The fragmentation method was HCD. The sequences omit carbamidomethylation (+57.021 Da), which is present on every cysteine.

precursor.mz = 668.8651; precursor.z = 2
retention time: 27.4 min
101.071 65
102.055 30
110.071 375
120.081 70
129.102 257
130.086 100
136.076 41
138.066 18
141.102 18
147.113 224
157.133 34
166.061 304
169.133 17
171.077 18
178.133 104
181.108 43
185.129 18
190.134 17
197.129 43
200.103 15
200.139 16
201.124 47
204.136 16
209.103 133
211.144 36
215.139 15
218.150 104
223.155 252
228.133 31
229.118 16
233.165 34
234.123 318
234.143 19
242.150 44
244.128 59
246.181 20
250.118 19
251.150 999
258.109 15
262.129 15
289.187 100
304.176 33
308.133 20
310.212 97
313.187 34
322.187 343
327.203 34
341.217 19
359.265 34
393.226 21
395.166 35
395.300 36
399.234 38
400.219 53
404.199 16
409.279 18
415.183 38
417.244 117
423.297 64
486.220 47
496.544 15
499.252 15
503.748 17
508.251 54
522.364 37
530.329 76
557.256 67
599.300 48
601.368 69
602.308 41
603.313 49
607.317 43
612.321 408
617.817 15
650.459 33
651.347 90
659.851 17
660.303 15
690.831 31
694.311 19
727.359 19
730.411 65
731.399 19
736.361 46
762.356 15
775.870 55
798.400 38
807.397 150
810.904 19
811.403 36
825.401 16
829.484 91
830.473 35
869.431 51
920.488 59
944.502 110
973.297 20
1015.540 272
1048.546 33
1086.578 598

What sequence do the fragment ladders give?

The precursor at m/z 668.8651, charge 2+, has a neutral mass of 1335.716 Da.

The y series goes from the C-terminus, and its starting value is water plus a proton (19.018):
y1 147.113: +128.095 = K
y2 218.150: +71.037 = A
y3 289.187: +71.037 = A
y4 417.244: +128.057 = Q
y5 530.329: +113.085 = L/I
y6 601.368: +71.039 = A
y7 730.411: +129.043 = E
y8 829.484: +99.073 = V
y9 944.502: +115.018 = D
y10 1015.540: +71.038 = A
y11 1086.578: +71.038 = A
Beyond the last y ion, up to the whole peptide (MH+): 250.14 = tentatively H + L/I, order unknown

b series, reading in from the N-terminus, initial value a proton (1.007):
b2 251.150: +250.143 = tentatively H + L/I, order unknown
b3 322.187: +71.037 = A
b4 393.226: +71.039 = A
b5 508.251: +115.025 = D
b6 607.317: +99.066 = V
b7 736.361: +129.044 = E
b8 807.397: +71.036 = A
b9 920.488: +113.091 = L/I
b10 1048.546: +128.058 = Q
Beyond the last b ion, up to the whole peptide (MH+, less water): 270.17 = an unassigned stretch

Reading, N- to C-terminus: {250.143}AADVEALQAAK (unresolved stretches are given as masses). Each L may be isoleucine.

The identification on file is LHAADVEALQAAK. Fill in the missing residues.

The gap of 250.143 is LH, calculated 250.143.
Peptide mass: 1335.715 Da (calculated).

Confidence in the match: very strong, 99%
Labelled peaks: 251.150 (b2); 1086.578 (y11); 612.321 (y12^2); 110.071 (imm. H); 322.187 (b3); 1015.540 (y10); 129.102 (y1-H2O); 223.155 (a2); 147.113 (y1); 807.397 (b8); 209.103 (internal HA); 417.244 (y4); 944.502 (y9); 218.150 (y2); 289.187 (y3); 130.086 (y1-NH3); 829.484 (y8); 530.329 (y5); 601.368 (y6); 101.071 (imm. Q); 730.411 (y7); 920.488 (b9); 508.251 (b5); 400.219 (y4-NH3); 603.313 (y12-H2O^2); 201.124 (y2-NH3); 736.361 (b7); 242.150 (internal LQ); 181.108 (internal HA-CO); 607.317 (b6); 415.183 (internal ADVE); 399.234 (y4-H2O); 395.166 (internal HAAD); 157.133 (internal AL-CO); 313.187 (internal ALQ); 304.176 (b3-H2O); 1048.546 (b10); 102.055 (imm. E); 393.226 (b4); 185.129 (internal AL); 659.851 (precursor-H2O^2); 200.139 (y2-H2O); 229.118 (internal VE); 404.199 (b8^2); 258.109 (internal AAD); 200.103 (internal QA)